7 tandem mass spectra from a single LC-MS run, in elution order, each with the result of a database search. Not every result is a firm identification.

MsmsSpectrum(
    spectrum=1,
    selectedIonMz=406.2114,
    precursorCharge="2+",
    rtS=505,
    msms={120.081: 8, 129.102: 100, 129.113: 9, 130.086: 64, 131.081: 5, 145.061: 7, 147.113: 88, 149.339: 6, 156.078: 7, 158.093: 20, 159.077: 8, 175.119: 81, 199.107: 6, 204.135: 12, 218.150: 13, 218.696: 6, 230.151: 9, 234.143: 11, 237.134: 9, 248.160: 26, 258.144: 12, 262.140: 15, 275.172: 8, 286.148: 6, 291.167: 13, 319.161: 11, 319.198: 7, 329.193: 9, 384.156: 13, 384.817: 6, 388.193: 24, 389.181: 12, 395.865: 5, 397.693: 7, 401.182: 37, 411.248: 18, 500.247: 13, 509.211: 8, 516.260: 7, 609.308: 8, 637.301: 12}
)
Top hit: unassigned

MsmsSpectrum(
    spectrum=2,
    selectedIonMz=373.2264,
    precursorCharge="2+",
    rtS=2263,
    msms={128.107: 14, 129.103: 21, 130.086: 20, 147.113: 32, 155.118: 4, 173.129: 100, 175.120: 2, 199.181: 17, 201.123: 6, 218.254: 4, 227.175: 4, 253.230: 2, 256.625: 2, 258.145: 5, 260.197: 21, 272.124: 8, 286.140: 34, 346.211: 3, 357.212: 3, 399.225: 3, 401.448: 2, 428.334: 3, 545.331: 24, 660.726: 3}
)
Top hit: SLGVEIK - low or TVGDLLK - very low
Another sequence also explains some of the peaks.
Annotated peaks, assuming the first:
- y1-H2O, 129.103
- y1-NH3, 130.086
- y1, 147.113
- a2, 173.129
- b2, 201.123
- b3, 258.145
- y2, 260.197
- internal GVE, 286.140
- b4, 357.212
- internal LGVE, 399.225
- y5, 545.331

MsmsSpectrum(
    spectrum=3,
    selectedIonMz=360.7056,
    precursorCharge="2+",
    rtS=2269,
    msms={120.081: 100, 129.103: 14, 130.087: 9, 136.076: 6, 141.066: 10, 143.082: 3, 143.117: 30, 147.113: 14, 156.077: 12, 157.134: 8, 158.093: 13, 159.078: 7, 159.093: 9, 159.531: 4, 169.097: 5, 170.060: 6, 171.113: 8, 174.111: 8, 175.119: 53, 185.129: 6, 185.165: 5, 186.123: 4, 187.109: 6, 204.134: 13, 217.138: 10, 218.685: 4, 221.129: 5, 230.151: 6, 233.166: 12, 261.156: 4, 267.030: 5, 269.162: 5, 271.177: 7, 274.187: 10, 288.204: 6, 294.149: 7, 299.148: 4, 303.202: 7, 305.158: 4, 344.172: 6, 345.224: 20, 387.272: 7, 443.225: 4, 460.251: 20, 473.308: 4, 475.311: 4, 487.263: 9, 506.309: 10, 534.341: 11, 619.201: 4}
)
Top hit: no confident match

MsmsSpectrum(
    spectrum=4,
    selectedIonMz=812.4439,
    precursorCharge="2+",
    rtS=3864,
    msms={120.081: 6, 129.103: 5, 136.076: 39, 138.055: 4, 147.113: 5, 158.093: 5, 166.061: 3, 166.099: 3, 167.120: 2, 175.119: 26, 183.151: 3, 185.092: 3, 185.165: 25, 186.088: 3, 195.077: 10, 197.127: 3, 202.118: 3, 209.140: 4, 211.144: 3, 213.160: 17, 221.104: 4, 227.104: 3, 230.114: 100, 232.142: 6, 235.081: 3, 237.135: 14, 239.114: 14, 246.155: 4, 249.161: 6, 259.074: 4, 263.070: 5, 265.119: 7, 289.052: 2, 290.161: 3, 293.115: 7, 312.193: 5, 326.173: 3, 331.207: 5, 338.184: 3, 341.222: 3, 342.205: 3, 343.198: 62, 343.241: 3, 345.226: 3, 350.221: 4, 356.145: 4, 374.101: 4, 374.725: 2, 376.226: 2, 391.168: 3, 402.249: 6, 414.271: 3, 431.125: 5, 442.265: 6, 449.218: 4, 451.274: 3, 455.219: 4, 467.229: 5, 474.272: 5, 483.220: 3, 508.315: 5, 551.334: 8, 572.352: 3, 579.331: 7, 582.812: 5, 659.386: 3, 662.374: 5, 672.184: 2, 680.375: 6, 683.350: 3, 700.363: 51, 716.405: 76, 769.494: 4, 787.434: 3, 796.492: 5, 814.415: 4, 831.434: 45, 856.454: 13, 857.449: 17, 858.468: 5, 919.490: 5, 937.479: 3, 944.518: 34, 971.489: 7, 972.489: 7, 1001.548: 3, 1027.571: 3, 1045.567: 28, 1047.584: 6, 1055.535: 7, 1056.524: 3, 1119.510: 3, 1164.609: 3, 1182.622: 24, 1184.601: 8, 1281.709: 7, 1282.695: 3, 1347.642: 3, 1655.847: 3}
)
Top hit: none found

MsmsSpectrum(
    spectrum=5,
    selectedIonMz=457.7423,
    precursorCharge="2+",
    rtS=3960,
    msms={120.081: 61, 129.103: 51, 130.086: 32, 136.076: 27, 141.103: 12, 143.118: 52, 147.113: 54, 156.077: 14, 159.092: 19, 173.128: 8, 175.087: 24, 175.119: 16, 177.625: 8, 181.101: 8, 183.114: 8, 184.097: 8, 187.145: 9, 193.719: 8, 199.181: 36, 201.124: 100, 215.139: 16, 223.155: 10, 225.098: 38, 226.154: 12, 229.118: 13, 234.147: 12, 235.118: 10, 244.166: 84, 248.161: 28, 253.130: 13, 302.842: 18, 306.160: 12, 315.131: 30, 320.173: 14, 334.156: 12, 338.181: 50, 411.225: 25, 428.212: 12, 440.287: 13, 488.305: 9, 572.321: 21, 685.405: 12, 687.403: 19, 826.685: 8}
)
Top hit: no reliable match

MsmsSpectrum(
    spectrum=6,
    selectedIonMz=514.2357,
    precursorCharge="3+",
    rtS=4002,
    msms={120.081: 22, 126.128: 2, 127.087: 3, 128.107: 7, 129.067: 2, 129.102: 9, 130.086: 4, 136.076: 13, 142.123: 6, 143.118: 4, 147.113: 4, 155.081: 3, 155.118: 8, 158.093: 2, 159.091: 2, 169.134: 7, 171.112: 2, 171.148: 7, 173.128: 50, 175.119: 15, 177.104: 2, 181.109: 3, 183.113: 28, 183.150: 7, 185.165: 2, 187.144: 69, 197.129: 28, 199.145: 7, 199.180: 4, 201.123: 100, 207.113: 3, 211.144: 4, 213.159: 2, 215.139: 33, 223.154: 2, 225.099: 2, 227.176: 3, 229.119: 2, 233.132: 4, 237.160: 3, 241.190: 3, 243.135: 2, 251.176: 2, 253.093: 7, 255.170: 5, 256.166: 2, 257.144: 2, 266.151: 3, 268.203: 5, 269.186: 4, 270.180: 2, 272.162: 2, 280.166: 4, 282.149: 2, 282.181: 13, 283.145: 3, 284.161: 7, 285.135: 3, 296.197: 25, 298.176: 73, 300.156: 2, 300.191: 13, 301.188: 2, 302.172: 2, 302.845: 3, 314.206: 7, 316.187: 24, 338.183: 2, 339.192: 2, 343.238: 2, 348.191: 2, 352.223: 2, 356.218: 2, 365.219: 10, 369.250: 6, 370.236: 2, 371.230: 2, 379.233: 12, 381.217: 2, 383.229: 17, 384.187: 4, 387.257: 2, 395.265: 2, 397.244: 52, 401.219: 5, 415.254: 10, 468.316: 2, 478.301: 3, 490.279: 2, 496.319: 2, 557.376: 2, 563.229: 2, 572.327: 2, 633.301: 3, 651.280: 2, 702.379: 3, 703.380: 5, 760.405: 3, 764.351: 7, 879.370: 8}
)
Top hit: no confident match

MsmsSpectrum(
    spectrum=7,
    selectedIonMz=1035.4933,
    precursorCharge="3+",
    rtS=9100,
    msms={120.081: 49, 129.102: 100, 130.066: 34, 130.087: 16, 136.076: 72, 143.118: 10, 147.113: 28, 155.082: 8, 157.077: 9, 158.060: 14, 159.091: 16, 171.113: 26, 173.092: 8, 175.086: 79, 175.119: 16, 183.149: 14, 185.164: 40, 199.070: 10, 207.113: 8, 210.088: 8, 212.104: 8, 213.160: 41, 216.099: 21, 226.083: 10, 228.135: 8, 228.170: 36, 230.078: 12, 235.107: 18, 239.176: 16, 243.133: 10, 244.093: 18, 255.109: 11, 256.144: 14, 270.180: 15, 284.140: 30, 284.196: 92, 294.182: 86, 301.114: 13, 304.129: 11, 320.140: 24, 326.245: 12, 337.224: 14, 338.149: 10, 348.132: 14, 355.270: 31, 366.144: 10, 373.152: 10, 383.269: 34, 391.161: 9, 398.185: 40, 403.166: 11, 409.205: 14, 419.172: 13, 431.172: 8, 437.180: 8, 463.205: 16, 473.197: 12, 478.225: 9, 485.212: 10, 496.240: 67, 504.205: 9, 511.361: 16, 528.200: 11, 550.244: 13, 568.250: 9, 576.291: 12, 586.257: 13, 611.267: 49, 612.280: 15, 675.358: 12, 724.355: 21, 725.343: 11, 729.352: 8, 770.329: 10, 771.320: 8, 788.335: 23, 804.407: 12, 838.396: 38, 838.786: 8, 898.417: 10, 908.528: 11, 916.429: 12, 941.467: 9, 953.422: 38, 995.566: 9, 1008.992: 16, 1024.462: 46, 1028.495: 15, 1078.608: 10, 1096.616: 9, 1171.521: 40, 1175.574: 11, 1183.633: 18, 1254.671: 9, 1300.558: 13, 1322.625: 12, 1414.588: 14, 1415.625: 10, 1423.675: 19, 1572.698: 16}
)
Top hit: no reliable match

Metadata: The study covers Candida albicans and Proteus mirabilis HI4320. The protease used was trypsin. The experiment used Q Exactive HF as its mass spectrometer.